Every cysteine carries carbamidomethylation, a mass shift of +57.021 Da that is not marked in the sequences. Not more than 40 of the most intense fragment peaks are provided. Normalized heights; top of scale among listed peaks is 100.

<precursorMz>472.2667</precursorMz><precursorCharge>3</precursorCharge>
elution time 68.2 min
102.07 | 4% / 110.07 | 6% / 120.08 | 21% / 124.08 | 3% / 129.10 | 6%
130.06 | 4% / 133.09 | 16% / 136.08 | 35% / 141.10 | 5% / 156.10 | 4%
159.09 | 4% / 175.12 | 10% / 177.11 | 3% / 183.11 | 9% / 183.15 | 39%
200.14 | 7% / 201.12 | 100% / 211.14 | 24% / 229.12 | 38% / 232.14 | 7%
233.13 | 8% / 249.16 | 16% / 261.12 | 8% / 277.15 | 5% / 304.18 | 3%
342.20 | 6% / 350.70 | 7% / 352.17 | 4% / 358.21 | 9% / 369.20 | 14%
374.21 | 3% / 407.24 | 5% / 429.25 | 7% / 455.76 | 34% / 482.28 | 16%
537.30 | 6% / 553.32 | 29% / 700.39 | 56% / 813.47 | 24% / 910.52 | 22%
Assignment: DLIYPLFAIHGR
Reliability: 99%
Other contenders: nothing close
PTMs: none; Calculated monoisotopic mass: 1413.7769 Da; Precursor mass error: +1.0 ppm; Explained intensity: 89%; Cleavages seen: 10 of 11; Residues whose order the peaks leave open: D1-L2
Assignments: 110.07 imm H, 120.08 imm F, 136.08 imm Y, 175.12 y1, 183.15 internal PL-28, 201.12 a2, 211.14 internal PL, 229.12 b2, 232.14 y2, 233.13 internal YP-28, 249.16 internal IY-28, 261.12 internal YP, 277.15 internal IY, 342.20 b3, 350.70 y6^2, 352.17 y3-17, 358.21 internal PLF, 369.20 y3, 374.21 internal IYP, 407.24 y7^2, 429.25 internal PLFA, 455.76 y8^2, 482.28 y4, 537.30 y9^2, 553.32 y5, 700.39 y6, 813.47 y7, 910.52 y8

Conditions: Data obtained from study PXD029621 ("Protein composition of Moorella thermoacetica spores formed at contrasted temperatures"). This sample is of Moorella thermoacetica ATCC 39073 origin. Experimental condition: strain: ATCC 39073; material: spores; treatment: sporulation at 55 °C; medium: meat liver agar; extract: total spore protein extract. Digestion was done with trypsin. Spectra were acquired by HCD fragmentation; the instrument was Exactive Plus.